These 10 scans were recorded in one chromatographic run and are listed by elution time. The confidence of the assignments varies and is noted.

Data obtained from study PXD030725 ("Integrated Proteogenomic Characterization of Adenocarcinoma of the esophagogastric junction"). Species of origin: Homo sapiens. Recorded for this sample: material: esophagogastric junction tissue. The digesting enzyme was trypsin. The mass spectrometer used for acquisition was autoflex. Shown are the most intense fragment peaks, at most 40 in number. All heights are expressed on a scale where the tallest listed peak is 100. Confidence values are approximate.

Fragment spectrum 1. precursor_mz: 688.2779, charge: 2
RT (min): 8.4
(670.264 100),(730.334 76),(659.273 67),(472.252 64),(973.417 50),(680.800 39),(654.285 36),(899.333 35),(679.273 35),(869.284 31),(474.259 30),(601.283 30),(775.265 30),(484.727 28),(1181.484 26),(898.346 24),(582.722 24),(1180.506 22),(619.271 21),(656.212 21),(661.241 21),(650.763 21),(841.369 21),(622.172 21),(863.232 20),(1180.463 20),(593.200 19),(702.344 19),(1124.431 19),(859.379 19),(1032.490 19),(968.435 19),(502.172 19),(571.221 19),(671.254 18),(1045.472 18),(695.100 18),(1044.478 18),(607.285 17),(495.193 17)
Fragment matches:
m/z 472.252: y4+
m/z 601.283: y5+
m/z 730.334: y6+
m/z 859.379: y7+
m/z 973.417: y8+
m/z 1044.478: y9+
m/z 775.265: b7+
m/z 841.369: y7-H2O+
m/z 679.273: prec-H2O++
m/z 1045.472: y9+ M+1
Assignment: DESANQ(deam)EEPEAR - 0.60; alternatively DESAN(deam)QEEPEAR - 0.10; alternatively anything else - 0.30
These differ only in where the modification sits.

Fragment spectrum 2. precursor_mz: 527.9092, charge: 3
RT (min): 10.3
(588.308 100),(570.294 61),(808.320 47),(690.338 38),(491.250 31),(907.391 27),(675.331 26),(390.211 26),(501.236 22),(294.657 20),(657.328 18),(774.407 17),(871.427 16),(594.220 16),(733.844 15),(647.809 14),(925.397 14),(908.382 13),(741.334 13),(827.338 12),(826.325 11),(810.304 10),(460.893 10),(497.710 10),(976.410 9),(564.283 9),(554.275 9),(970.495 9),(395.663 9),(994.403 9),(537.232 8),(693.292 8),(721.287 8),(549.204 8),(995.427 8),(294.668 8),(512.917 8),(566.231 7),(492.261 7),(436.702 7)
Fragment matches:
m/z 390.211: y3+
m/z 491.250: y4+
m/z 588.308: y5+
m/z 294.657: y5++
m/z 675.331: y6+
m/z 774.407: y7+
m/z 871.427: y8+
m/z 970.495: y9+
m/z 554.275: y10++
m/z 690.338: y13++
m/z 733.844: y14++
m/z 808.320: b8+
m/z 907.391: b9+
m/z 994.403: b10+
m/z 497.710: b10++
m/z 570.294: y5-H2O+
m/z 657.328: y6-H2O+
m/z 594.220: b6-H2O+
m/z 693.292: b7-H2O+
m/z 395.663: b8-H2O++
m/z 976.410: b10-H2O+
m/z 537.232: b11-H2O++
Assignment: DSSGQHVD(-h2o)VSPTSQR - 0.85; alternatively anything else - 0.15
PTMs: dehydration on D8
Theoretical neutral mass: 1580.7179 Da
Precursor error: -7.7 ppm
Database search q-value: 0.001

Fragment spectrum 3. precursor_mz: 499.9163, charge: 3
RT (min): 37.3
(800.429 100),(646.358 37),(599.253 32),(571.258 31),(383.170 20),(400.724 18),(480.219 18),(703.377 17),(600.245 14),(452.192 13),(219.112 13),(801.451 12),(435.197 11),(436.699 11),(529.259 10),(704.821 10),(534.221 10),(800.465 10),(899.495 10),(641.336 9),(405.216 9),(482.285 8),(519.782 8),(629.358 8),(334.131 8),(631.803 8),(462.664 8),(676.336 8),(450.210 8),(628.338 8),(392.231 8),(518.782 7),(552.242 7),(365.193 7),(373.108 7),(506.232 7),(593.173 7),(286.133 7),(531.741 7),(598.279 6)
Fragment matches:
m/z 646.358: y6+
m/z 703.377: y7+
m/z 800.429: y8+
m/z 400.724: y8++
m/z 899.495: y9+
m/z 518.782: y10++
m/z 219.112: b2+
m/z 599.253: b5+
m/z 676.336: b13++
m/z 628.338: y6-H2O+
m/z 631.803: y12-NH3++
m/z 571.258: a5+
m/z 365.193: int QHV
m/z 452.192: int ADQH
m/z 480.219: int DQHV
Assignment: FADQHVPGSPFS(-h2o)VK - 0.45; alternatively FADQHVPGS(-h2o)PFSVK - 0.40; alternatively anything else - 0.15
These differ only in where the modification sits.

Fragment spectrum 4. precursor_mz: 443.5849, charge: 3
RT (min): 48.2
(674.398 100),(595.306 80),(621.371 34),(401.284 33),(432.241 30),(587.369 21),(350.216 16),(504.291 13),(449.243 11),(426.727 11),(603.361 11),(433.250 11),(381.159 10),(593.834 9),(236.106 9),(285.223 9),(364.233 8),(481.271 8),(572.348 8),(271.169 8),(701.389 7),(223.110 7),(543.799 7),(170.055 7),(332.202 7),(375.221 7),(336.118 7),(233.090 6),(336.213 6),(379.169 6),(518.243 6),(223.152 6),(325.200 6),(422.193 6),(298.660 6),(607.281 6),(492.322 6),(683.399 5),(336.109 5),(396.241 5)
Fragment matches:
m/z 375.221: y3+
m/z 432.241: y4+
m/z 595.306: y5+
m/z 350.216: b3+
m/z 621.371: b6+
m/z 481.271: y9-H2O++
m/z 332.202: b3-H2O+
m/z 223.152: b4-H2O++
m/z 603.361: b6-H2O+
m/z 336.118: int YGD
m/z 364.233: int LHI
Assignment: VLHIGTIYGDLK - 0.85; alternatively anything else - 0.15
PTMs: none
Theoretical neutral mass: 1327.7500 Da
Precursor error: -12.9 ppm
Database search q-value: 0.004

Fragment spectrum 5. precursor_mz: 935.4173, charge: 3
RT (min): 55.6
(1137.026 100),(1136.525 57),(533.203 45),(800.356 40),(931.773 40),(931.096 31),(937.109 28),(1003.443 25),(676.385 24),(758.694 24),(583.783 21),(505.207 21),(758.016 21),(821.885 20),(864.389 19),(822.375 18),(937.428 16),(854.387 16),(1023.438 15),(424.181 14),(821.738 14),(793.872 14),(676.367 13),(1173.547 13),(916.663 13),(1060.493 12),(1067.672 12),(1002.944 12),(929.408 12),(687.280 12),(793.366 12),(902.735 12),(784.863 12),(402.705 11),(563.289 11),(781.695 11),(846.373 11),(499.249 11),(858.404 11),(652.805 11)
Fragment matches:
m/z 1002.944: y17++
m/z 1136.525: y20++
m/z 533.203: b5+
m/z 687.280: b7+
m/z 800.356: b8+
m/z 505.207: a5+
m/z 929.408: prec-H2O+++
m/z 1003.443: y17++ M+1
m/z 1137.026: y20++ M+1
Assignment: VDSC(cam)APGLC(cam)PDWDSWDASKPVTNAR - 0.40; alternatively anything else - 0.60

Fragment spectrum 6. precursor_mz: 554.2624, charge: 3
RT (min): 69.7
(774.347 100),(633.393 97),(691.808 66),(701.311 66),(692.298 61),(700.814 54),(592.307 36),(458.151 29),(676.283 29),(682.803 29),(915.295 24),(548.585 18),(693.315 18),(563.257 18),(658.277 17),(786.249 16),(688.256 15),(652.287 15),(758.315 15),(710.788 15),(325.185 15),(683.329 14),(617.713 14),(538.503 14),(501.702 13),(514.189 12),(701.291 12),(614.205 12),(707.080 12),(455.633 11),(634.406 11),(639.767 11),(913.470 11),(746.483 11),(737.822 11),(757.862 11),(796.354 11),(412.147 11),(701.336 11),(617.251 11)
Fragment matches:
m/z 633.393: y5+
m/z 746.483: y6+
m/z 913.470: y7+
m/z 700.814: y11++
m/z 774.347: y12++
m/z 915.295: b7+
m/z 563.257: y9-H2O++
m/z 691.808: y11-H2O++
m/z 692.298: y11-NH3++
m/z 548.585: prec-NH3+++
m/z 701.311: y11++ M+1
Assignment: LFQEDDEIPLYLK and a calcium ion in place of two protons (+37.947 Da), position not fixed by the fragments - 0.40; alternatively anything else - 0.60

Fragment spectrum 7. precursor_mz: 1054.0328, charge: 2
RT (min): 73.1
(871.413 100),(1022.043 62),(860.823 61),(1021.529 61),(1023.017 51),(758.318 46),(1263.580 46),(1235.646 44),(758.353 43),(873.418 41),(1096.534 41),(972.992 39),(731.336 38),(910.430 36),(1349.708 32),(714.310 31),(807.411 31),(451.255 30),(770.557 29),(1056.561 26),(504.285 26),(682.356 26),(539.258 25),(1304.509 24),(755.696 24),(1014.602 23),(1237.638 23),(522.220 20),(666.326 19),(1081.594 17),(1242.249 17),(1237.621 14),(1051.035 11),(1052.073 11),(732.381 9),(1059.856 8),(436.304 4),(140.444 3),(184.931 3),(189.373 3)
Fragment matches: no assignments
Assignment: no peptide assigned

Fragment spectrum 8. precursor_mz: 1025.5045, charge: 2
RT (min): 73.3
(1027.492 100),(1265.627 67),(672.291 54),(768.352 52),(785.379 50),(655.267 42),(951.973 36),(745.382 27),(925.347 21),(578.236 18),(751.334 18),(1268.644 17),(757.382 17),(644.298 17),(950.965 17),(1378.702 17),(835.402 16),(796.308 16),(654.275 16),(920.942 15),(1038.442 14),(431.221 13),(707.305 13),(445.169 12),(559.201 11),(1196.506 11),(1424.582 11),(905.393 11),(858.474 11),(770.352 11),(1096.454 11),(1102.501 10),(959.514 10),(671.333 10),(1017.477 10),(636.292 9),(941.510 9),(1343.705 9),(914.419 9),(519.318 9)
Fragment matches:
m/z 707.305: y6+
m/z 835.402: y7+
m/z 1265.627: y11+
m/z 1378.702: y12+
m/z 445.169: b4+
m/z 559.201: b5+
m/z 672.291: b6+
m/z 785.379: b7+
m/z 1102.501: b10+
m/z 1343.705: b12+
m/z 950.965: b17++
m/z 654.275: b6-H2O+
m/z 655.267: b6-NH3+
m/z 768.352: b7-NH3+
m/z 644.298: a6+
m/z 757.382: a7+
Assignment: NSNENLLPGYLKPETMVM - 0.90
PTMs: none
Theoretical neutral mass: 2048.9911 Da
Precursor error: +1.6 ppm
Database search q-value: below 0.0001

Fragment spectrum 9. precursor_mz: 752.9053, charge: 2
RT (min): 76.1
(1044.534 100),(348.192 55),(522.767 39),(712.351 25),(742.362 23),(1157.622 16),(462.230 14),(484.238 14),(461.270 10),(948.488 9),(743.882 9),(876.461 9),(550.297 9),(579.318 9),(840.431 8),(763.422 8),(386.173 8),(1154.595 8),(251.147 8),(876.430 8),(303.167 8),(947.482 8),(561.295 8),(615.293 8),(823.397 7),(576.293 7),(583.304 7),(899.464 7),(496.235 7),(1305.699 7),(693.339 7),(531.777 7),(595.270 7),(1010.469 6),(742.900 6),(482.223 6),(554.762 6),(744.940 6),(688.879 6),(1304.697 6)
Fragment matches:
m/z 462.230: y3+
m/z 561.295: y4+
m/z 876.461: y7+
m/z 947.482: y8+
m/z 1044.534: y9+
m/z 522.767: y9++
m/z 1157.622: y10+
m/z 579.318: y10++
m/z 1304.697: y11+
m/z 348.192: b3+
m/z 461.270: b4+
m/z 1154.595: b11-H2O+
m/z 484.238: int PADTV
m/z 583.304: int PADTVV
m/z 948.488: y8+ M+1
m/z 1305.699: y11+ M+1
Assignment: SIFLPADTVVEWK - 0.99
PTMs: none
Theoretical neutral mass: 1503.7973 Da
Precursor error: -0.9 ppm
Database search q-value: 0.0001

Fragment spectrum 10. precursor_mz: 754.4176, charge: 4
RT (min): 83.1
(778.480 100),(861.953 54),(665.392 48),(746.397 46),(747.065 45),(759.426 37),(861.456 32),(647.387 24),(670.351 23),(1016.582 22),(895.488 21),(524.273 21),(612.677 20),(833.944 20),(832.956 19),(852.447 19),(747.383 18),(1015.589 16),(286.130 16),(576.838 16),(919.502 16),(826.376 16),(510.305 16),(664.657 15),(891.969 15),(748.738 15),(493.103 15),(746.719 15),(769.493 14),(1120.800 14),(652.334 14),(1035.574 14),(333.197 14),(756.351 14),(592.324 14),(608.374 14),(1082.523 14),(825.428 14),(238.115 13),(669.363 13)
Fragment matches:
m/z 895.488: y8+
m/z 669.363: y12++
m/z 832.956: y15++
m/z 861.456: y16++
m/z 746.397: y21+++
m/z 608.374: b7+
m/z 665.392: b8+
m/z 778.480: b9+
m/z 852.447: y16-H2O++
m/z 647.387: b8-H2O+
m/z 1015.589: b12-H2O+
m/z 861.953: y16++ M+1
Assignment: LPAGAVVGIPASFLGDLVINTNHPVVIHGH - 0.60; alternatively anything else - 0.40